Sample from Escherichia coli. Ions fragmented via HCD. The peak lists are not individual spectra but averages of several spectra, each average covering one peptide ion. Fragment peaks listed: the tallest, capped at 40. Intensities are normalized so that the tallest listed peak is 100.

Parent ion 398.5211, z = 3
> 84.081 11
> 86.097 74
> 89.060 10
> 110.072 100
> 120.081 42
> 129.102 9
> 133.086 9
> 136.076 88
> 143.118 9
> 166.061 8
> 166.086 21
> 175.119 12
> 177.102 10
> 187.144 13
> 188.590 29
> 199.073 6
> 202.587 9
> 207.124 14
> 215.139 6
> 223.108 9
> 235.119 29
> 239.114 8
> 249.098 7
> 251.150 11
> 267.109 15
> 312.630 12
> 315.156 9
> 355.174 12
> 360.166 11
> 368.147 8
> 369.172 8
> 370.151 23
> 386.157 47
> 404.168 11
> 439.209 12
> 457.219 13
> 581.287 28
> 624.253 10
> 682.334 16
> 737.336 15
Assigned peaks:
y1 +F	166.086
y2 +G	223.108
y3 +H	360.166
y4 +P	457.219
b2 +HE	267.109
b3 +H	404.168
b3^2	202.587
b5 +YG	624.253
b5^2	312.630
b6 +I	737.336
b6^2	369.172
y4-18	439.209
b2-18	249.098
b3-18	386.157
a2	239.114
internal-PH-28	207.124
internal-PH	235.119
imm L/I	86.097
imm H	110.072
imm F	120.081
imm Y	136.076
Candidate sequences:
1) HEHYGIPHGF (confidence 99%)
Modified residues: none
Chemical formula: C56H72N16O14
Explained intensity: 70%
Backbone bonds with an ion: 7 of 9
Source protein: Uncharacterized protein YgaC (ygaC, P0AD53)
Residues: 87-96
Species: Escherichia coli
Order not fixed by the main ion series: H1-E2, Y4-G5